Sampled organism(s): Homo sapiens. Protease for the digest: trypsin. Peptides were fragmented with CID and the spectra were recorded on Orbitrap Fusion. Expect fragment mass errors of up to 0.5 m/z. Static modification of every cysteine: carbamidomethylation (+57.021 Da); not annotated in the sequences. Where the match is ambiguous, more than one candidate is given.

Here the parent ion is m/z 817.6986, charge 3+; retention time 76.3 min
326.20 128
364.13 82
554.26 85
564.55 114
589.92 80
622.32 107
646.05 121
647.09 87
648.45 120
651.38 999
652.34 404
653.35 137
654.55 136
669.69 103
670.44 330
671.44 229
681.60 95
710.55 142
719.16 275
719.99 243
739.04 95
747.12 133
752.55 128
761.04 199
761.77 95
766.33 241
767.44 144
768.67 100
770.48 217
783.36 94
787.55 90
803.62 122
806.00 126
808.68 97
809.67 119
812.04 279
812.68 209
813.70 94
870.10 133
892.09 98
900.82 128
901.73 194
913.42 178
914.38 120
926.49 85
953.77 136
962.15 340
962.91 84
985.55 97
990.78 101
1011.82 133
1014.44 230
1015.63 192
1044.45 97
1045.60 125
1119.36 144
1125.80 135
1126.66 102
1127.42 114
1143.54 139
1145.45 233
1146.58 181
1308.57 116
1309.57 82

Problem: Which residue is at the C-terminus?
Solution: T, threonine.

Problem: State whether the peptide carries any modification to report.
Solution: No reportable modification.

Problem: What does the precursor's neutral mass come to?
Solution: That works out to 2450.074 Da: (m/z − 1.00728) × 3.

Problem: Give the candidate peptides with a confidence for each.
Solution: LGENEKDEETYETFDPPLHST
Est. probability: 99%

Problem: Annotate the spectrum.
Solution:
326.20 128 y6++ or y3-H2O
364.13 82 unknown
554.26 85 y5
564.55 114 unknown
589.92 80 unknown
622.32 107 unknown
646.05 121 unknown
647.09 87 unknown
648.45 120 unknown
651.38 999 y6
652.34 404 y6 M+1
653.35 137 unknown
654.55 136 unknown
669.69 103 unknown
670.44 330 unknown
671.44 229 unknown
681.60 95 unknown
710.55 142 unknown
719.16 275 unknown
719.99 243 unknown
739.04 95 unknown
747.12 133 unknown
752.55 128 unknown
761.04 199 b13-H2O++ or y19+++
761.77 95 unknown
766.33 241 y7
767.44 144 y7 M+1
768.67 100 unknown
770.48 217 unknown
783.36 94 unknown
787.55 90 unknown
803.62 122 unknown
806.00 126 unknown
808.68 97 unknown
809.67 119 unknown
812.04 279 unknown
812.68 209 unknown
813.70 94 unknown
870.10 133 unknown
892.09 98 unknown
900.82 128 b15++
901.73 194 unknown
913.42 178 y8
914.38 120 y8 M+1
926.49 85 unknown
953.77 136 unknown
962.15 340 unknown
962.91 84 unknown
985.55 97 unknown
990.78 101 unknown
1011.82 133 unknown
1014.44 230 y9
1015.63 192 unknown
1044.45 97 b9
1045.60 125 b18-H2O++
1119.36 144 unknown
1125.80 135 unknown
1126.66 102 unknown
1127.42 114 b10-H2O
1143.54 139 y10
1145.45 233 b10
1146.58 181 b10 M+1
1308.57 116 b11
1309.57 82 b11 M+1

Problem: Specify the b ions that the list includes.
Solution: b9, b10, b11 and b15.